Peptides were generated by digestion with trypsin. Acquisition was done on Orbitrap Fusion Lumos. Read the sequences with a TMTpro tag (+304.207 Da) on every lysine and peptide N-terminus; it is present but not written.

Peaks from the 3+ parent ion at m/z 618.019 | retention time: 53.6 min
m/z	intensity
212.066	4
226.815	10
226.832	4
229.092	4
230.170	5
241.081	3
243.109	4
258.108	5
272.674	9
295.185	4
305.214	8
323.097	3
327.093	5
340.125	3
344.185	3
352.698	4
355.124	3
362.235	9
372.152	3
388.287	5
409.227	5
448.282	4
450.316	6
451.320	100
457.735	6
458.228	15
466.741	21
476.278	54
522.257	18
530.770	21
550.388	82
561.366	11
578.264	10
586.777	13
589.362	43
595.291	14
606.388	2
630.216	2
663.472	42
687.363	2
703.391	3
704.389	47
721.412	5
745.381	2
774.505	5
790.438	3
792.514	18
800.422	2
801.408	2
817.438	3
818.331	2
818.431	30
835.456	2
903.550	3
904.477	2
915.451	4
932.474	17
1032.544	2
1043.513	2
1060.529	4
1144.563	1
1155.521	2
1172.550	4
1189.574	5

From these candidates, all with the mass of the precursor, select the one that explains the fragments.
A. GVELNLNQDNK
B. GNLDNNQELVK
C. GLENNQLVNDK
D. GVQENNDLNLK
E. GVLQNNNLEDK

Option B, GNLDNNQELVK.

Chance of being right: 99%
Assigned peaks: internal NN at 229.092; internal NQ at 243.109; internal QE at 258.108; intact tag at 305.214; b1 at 362.235; internal NQE at 372.152; a2 at 448.282; y1 at 451.320; b2 at 476.278; y2 at 550.388; a3 at 561.366; b3 at 589.362; y3 at 663.472; b4-NH3 at 687.363; b4 at 704.389; y4-H2O at 774.505; a5 at 790.438; y4 at 792.514; b5-H2O at 800.422; b5-NH3 at 801.408; b5 at 818.431; y5-NH3 at 903.550; a6 at 904.477; b6-NH3 at 915.451; b6 at 932.474; a7 at 1032.544; b7-NH3 at 1043.513; b7 at 1060.529; b8-NH3 at 1172.550; b8 at 1189.574